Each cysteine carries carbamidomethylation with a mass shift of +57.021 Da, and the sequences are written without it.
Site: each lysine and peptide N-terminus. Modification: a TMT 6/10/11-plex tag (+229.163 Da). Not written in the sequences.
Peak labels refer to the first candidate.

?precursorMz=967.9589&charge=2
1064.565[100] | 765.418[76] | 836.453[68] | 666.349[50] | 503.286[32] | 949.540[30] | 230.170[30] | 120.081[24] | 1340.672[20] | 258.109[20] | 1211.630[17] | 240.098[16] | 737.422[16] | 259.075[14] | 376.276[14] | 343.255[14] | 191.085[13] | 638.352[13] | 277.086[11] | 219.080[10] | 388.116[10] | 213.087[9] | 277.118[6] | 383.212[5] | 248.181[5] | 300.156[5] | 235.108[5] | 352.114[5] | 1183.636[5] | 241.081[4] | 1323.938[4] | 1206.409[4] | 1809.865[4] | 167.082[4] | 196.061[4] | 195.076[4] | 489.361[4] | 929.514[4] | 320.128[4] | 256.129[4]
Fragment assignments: 120.081 = imm(F); 191.085 = int(M(+15.99)A-CO); 219.080 = int(M(+15.99)A); 230.170 = intact tag; 240.098 = int(EQ-H2O); 258.109 = int(EQ); 259.075 = int(EM(+15.99)-H2O); 277.086 = int(EM(+15.99)); 277.118 = int(FE); 300.156 = int(ALD); 320.128 = y3-H2O; 343.255 = b1; 503.286 = b2; 638.352 = a3; 666.349 = b3; 737.422 = a4; 765.418 = b4; 836.453 = b5; 949.540 = b6; 1064.565 = b7; 1183.636 = a8; 1211.630 = b8; 1340.672 = b9
Top hit: LCYVALDFEQEM(+15.99)AT (99%)
Precursor error: +1.4 ppm; Bond coverage: 9 of 13; Observed mass: 1933.903 Da; Cleavage: one end was not made by the enzyme

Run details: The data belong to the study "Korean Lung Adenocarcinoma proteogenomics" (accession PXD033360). This one is from Homo sapiens. Experimental condition: material: lung tissue; clinical group: never-smoker lung adenocarcinoma without EGFR or ALK alteration; extract: tryptic peptides, high-pH reversed-phase fraction, global proteome; fraction: 16. Protein digestion was performed with trypsin. Spectra were recorded on Q Exactive using HCD fragmentation.